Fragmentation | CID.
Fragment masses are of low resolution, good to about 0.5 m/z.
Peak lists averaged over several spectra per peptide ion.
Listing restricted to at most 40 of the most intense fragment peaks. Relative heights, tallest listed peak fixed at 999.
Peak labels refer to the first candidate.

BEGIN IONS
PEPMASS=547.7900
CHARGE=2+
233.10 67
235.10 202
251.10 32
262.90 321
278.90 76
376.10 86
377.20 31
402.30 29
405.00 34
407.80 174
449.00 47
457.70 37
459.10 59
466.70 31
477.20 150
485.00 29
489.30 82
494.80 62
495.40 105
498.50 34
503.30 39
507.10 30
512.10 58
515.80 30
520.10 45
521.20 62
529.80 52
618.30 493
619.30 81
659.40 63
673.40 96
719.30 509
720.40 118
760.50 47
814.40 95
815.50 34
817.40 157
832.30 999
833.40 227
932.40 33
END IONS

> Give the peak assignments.
521.20 [y5], 618.30 [y6], 719.30 [y7], 832.30 [y8], 262.90 [b2], 376.10 [b3], 477.20 [b4], 503.30 [y5-18], 814.40 [y8-18], 407.80 [y8-18^2+], 489.30 [y9-18^2+], 459.10 [b4-18], 235.10 [a2], 377.20 [b3 13C], 619.30 [y6 13C], 720.40 [y7 13C], 833.40 [y8 13C]

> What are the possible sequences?
1) VYLTPESSAK 99%

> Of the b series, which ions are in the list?
b2, b3 and b4.